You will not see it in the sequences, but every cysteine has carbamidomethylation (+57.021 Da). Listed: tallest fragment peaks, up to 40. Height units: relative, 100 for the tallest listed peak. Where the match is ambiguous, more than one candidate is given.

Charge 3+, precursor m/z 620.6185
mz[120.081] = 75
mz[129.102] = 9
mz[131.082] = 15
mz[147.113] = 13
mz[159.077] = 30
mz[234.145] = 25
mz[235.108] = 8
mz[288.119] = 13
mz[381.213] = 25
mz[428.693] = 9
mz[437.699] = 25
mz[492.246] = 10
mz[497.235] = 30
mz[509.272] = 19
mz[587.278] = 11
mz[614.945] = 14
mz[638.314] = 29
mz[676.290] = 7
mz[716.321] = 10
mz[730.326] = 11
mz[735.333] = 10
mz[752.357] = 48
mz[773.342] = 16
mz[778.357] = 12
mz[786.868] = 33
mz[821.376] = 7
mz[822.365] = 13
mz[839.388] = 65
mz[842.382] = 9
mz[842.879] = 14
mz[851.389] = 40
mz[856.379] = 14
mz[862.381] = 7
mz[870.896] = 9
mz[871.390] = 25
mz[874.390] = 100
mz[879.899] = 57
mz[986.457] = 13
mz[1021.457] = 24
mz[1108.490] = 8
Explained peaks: 147.113 (y1+), 234.145 (y2+), 381.213 (y3+), 509.272 (y4+), 638.314 (y5+), 752.357 (y6+), 839.388 (y7+), 986.457 (y8+), 730.326 (y12++), 786.868 (y13++), 851.389 (y14++), 879.899 (y15++), 159.077 (b2+), 288.119 (b3+), 874.390 (b8+), 437.699 (b8++), 1021.457 (b9+), 1108.490 (b10+), 676.290 (b12++), 129.102 (y1-H2O+), 492.246 (y4-NH3+), 735.333 (y6-NH3+), 821.376 (y7-H2O+), 822.365 (y7-NH3+), 778.357 (y13-NH3++), 842.382 (y14-H2O++), 842.879 (y14-NH3++), 870.896 (y15-H2O++), 871.390 (y15-NH3++), 856.379 (b8-H2O+), 428.693 (b8-H2O++), 131.082 (a2+), 614.945 (parent-NH3+++), 235.108 (int FS), 120.081 (immonium F)
Top hit: TGELRDSDFSNEQFSK (0.99)
Modifications: none; Calculated monoisotopic mass: 1858.8333 Da; Matched intensity: 92%; Cleavages seen: 12 of 15; Observed mass: 1858.834 Da

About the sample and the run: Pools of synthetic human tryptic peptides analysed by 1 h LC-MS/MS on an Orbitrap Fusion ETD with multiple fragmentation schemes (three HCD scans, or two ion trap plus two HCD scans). Conditions of this sample: run type: standard. Tandem mass spectra were obtained by HCD. Material: synthetic peptides.